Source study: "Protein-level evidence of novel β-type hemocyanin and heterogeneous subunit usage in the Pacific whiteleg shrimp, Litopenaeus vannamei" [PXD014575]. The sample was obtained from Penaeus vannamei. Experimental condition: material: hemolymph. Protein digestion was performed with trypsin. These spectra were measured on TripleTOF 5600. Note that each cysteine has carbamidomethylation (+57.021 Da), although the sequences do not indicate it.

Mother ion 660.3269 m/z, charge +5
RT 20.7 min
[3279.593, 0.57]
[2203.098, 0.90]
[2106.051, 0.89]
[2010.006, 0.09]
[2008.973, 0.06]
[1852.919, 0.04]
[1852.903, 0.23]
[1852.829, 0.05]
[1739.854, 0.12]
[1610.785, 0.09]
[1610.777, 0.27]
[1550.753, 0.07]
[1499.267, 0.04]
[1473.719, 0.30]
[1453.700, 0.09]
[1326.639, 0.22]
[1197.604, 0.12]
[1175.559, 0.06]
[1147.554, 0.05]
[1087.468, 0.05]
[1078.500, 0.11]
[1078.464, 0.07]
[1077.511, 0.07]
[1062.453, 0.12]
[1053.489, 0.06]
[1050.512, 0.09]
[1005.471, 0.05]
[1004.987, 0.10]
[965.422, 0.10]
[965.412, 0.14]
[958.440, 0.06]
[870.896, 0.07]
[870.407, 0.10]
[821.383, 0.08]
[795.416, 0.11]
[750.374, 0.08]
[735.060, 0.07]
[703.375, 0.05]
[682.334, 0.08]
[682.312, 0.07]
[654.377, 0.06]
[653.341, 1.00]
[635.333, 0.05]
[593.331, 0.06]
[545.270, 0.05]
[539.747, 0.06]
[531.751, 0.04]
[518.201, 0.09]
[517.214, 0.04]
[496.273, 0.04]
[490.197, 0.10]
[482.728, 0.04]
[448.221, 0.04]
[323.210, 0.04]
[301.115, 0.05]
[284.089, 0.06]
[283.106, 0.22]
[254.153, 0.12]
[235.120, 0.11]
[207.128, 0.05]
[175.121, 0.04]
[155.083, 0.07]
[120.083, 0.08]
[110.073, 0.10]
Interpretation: QGDPHGKFDLPPGVLEHFETATRDPSFFR (90%)
Molecular formula: C150H217N41O44 | Precursor mass error: -0.7 ppm | Share of listed intensity explained: 68% | Cleavages seen: 12 of 28 | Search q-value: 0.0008 | Order not shown by the fragments: Q1-D3, P4-L10, G13-V14, T20-D24, P25-F28
Annotated peaks: y1 175.121; y5 653.341; y10 1197.604; y11 1326.639; y12 1473.719; y13 1610.777; y14 2+ 870.407; y15 1852.903; y17 2008.973; y17 2+ 1004.987; y18 2106.051; y19 2203.098; y26 2+ 1499.267; b3 301.115; y5-H2O 635.333; b3-H2O 283.106; b3-NH3 284.089; b5-H2O 517.214; b5-NH3 518.201; b9-NH3 965.412; b10-H2O 1077.511; b10-NH3 1078.500; b10-NH3 2+ 539.747; b11-NH3 1175.559; internal-PG 155.083; internal-PH 235.120; internal-PGV 254.153; internal-GKFD 448.221; internal-PPGVLE 593.331; internal-PHGKFD 682.334; immonium H 110.073; immonium F 120.083